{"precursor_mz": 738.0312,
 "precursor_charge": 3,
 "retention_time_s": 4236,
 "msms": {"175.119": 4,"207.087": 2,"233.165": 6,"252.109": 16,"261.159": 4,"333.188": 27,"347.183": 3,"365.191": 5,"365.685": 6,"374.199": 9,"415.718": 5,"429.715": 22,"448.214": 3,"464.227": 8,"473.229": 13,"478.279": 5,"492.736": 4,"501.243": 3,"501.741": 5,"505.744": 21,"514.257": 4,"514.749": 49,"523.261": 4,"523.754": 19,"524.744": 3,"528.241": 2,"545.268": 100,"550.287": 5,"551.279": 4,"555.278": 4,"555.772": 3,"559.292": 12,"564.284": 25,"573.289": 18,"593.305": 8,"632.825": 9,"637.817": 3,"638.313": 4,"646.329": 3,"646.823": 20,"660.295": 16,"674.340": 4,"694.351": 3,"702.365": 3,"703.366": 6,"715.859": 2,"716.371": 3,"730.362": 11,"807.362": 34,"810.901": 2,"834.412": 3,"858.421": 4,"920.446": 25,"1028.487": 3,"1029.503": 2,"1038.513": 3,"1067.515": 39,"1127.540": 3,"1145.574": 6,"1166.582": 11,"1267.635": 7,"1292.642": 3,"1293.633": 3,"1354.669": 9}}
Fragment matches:
175.119,y1 +R
333.188,y3 +TG
448.214,y4 +D
545.268,y5 +P
660.295,y6 +D
807.362,y7 +F
920.446,y8 +L
1067.515,y9 +F
1166.582,y10 +V
1267.635,y11 +T
1354.669,y12 +S
252.109,b2 +HN
365.191,b3 +L
478.279,b4 +I
593.305,b5 +N[Deamidated]
730.362,b6 +H
365.685,b6++
858.421,b7 +Q
429.715,b7++
473.229,b8++ +S
523.754,b9++ +T
1145.574,b10 +V
573.289,b10++
1292.642,b11 +F
646.823,b11++
703.366,b12++ +L
834.412,b14++ +FD
528.241,y5-NH3
1029.503,y18-NH3++
347.183,b3-H2O
464.227,b8-H2O++
1028.487,b9-H2O
514.749,b9-H2O++
564.284,b10-H2O++
637.817,b11-H2O++
638.313,b11-NH3++
702.365,a6
233.165,internal FL-CO
261.159,internal FL
Sequences that fit:
1. HNLIN[Deamidated]HQSTVFLFDPDTGR [secure]
Formula: C98H146N28O31; Theoretical neutral mass: 2211.0709 Da; Mass error: +0.4 ppm; Source protein: Iminosuccinate reductase (bhcD, A1B8Z0); Observed mass: 2211.072 Da

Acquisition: In terms of species, the sample is from Paracoccus denitrificans SD1. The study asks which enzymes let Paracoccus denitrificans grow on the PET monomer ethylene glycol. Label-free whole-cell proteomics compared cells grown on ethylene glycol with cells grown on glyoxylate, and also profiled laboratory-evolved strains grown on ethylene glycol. Sample details: material: cells. Cleaved with trypsin. Instrument = Orbitrap Exploris 480; fragmentation = HCD.